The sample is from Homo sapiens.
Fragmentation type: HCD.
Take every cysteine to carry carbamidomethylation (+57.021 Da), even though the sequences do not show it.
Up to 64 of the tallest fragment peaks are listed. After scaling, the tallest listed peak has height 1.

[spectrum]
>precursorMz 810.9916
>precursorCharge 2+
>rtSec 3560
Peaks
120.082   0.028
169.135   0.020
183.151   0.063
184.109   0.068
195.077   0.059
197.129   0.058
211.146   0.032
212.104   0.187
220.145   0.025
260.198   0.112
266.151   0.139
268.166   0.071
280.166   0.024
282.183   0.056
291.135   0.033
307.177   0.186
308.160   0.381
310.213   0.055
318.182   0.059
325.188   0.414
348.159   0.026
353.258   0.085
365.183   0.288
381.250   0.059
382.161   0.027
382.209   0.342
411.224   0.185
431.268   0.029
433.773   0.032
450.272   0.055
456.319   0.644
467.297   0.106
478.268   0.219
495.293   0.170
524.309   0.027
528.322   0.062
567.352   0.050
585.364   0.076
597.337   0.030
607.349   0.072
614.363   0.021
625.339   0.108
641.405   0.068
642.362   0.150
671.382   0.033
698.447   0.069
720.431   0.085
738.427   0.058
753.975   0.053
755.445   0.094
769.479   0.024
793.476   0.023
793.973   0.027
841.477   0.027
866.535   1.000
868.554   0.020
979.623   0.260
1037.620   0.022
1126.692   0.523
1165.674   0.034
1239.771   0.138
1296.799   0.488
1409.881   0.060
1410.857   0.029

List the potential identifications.
NPIGIFLPALEPVIK
Confidence in the match: very high, 99%

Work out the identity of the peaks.
y2 260.198
y4 456.319
y5 585.364
y6 698.447
y7 769.479
y8 866.535
y8++ 433.773
y9 979.623
y10 1126.692
y11 1239.771
y12 1296.799
y13 1409.881
y14++ 753.975
b2 212.104
b3 325.188
b4 382.209
b5 495.293
b6 642.362
b7 755.445
b11 1165.674
y5-H2O 567.352
b2-NH3 195.077
b3-H2O 307.177
b3-NH3 308.160
b4-NH3 365.183
b5-NH3 478.268
b6-NH3 625.339
b7-NH3 738.427
a2 184.109
a5 467.297
PV-CO internal 169.135
PI-CO internal 183.151
PV internal 197.129
PI internal 211.146
PIG internal 268.166
LPA internal 282.183
PVI internal 310.213
GIF internal 318.182
PIGI internal 381.250
PALE internal 411.224
IGIF internal 431.268
PIGIF internal 528.322
PALEPV internal 607.349
PIGIFL internal 641.405
imm(F) 120.082

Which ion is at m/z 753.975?
The m/z 753.975 peak is y14++, meaning the last 14 residues (PIGIFLPALEPVIK), charge 2+.

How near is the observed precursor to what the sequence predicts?
m/z calculated: 810.9898. Resulting error: +2.2 ppm.

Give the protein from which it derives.
Serine protease 48 (PRSS48, Q7RTY5), residues 186 to 200.